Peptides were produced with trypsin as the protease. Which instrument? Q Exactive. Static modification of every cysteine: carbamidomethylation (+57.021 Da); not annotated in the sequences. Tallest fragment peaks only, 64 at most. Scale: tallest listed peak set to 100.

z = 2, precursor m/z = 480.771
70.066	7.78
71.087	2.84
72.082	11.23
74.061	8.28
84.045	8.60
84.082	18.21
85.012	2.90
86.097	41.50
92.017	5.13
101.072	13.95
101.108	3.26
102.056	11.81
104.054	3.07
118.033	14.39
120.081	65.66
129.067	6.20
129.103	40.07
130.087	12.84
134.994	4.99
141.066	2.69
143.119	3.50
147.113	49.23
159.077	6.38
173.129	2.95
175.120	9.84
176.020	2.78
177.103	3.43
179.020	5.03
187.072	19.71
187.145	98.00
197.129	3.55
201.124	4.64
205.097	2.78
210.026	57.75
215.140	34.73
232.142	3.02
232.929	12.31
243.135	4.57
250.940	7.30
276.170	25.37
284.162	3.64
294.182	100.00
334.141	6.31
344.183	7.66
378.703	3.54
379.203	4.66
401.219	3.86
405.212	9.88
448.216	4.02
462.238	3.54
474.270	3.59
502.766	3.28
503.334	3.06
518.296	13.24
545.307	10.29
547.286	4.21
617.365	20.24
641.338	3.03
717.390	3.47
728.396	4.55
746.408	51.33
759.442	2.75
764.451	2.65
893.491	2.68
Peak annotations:
175.120 → y(1)
276.170 → y(2)
405.212 → y(3)
518.296 → y(4)
617.365 → y(5)
746.408 → y(6)
215.140 → b(2)
344.183 → b(3)
728.396 → y(6)-H2O
197.129 → b(2)-H2O
74.061 → a(1)
187.145 → a(2)
72.082 → Imm-V
84.045 → Imm-E-H2O
86.097 → Imm-L/I
102.056 → Imm-E
Peptide: TLEVLETR
How sure: 0.99
Chemical formula: C41H73N11O15; Intensity explained: 39%; Backbone bonds with an ion: 6 of 7; Observed mass: 959.527 Da